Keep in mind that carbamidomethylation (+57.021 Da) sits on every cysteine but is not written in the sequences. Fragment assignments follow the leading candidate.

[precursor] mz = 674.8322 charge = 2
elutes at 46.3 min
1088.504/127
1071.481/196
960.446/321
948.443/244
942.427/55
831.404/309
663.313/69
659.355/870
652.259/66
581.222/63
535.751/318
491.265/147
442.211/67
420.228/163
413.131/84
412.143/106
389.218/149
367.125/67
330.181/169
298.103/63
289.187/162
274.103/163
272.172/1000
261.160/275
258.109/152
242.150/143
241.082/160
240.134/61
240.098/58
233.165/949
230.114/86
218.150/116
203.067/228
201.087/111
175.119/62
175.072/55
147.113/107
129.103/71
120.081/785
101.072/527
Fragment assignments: 101.072 -> imm Q, 120.081 -> imm F, 129.103 -> y1-H2O, 147.113 -> y1, 218.150 -> y2, 230.114 -> QE-CO internal, 233.165 -> a2, 240.098 -> QE-H2O internal, 240.134 -> PAA internal, 242.150 -> LQ internal, 258.109 -> QE internal, 261.160 -> b2, 289.187 -> y3, 330.181 -> y7 2+, 389.218 -> b3, 420.228 -> y4, 442.211 -> PAAMA internal, 491.265 -> y5, 535.751 -> y11-H2O 2+, 659.355 -> y7, 831.404 -> y9, 942.427 -> y10-H2O, 960.446 -> y10, 1071.481 -> y11-NH3, 1088.504 -> y11
Ranked matches:
  FLQEGDPAAMAAK (confidence 99%)
Theoretical neutral mass: 1347.6493 Da | Precursor error: +0.4 ppm | Bonds covered: 9 of 12 | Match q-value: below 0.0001 | Protein match: Arginine--tRNA ligase (argS, A1B373) | Position in protein: 542-554 | Precursor neutral mass: 1347.650 Da

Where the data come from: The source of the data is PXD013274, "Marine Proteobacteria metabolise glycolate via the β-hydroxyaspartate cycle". The biological source of the sample is Paracoccus denitrificans PD1222. Sample conditions: strain: PD1222; material: cells; time: mid-exponential phase; extract: SDS lysate, tryptic peptides (SP3). Cleavage enzyme: trypsin. Data acquired on Q Exactive.